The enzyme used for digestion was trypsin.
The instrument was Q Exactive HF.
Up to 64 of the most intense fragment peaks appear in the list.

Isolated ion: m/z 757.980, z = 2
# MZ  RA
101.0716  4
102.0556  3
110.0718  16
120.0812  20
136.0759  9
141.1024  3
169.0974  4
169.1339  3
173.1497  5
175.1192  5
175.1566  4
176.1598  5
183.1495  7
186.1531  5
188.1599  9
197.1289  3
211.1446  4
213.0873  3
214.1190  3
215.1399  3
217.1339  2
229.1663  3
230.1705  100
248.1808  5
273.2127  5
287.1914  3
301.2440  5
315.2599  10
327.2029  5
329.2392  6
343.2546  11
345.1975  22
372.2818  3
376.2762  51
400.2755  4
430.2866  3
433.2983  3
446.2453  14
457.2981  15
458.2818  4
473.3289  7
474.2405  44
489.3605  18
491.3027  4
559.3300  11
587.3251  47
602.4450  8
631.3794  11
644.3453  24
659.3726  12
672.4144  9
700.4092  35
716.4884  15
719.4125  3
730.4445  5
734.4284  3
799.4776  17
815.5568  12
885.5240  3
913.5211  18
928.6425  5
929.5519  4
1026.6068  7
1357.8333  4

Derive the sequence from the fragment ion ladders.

The neutral mass of the precursor (m/z 757.980, 2+) is 1513.945 Da.

y ladder (C-terminus first), start = water + proton (19.018):
y1 376.2762: +357.2584 = K(+229.16)
y2 489.3605: +113.0843 = L/I
y3 602.4450: +113.0845 = L/I
y4 716.4884: +114.0434 = N
y5 815.5568: +99.0684 = V
y6 928.6425: +113.0857 = L/I
Last y ion to whole peptide (MH+): 586.31 = an open gap

b ladder from the N-terminus, baseline proton = 1.007:
b1 345.1975: +344.1902 = D with the terminal +229.16
b2 474.2405: +129.0430 = perhaps E
b3 587.3251: +113.0846 = L/I
b4 700.4092: +113.0841 = L/I
b5 799.4776: +99.0684 = V
b6 913.5211: +114.0435 = N
b7 1026.6068: +113.0857 = L/I
Delta (MH+ - H2O - last b): 470.34 = maybe K(+229.16) + L/I; order not shown

From these steps alone: (tmt)-D<gap 129.0430>LLVNLLK(tmt). Each L may be isoleucine.

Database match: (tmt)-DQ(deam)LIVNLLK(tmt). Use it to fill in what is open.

129.0430 Da is Q(deam), whose residues add up to 129.043.
Its calculated mass is 1513.949 Da, and the precursor gives 1513.945.

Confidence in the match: 0.99
Peak identities:
VN internal	214.1190
whole tag	230.1705
IVN internal	327.2029
b(1)	345.1975
y(1)	376.2762
a(2)	446.2453
b(2)	474.2405
y(2)	489.3605
a(3)	559.3300
b(3)	587.3251
y(3)	602.4450
a(4)	672.4144
b(4)	700.4092
y(4)	716.4884
b(5)	799.4776
y(5)	815.5568
a(6)	885.5240
b(6)	913.5211
y(6)	928.6425
b(7)	1026.6068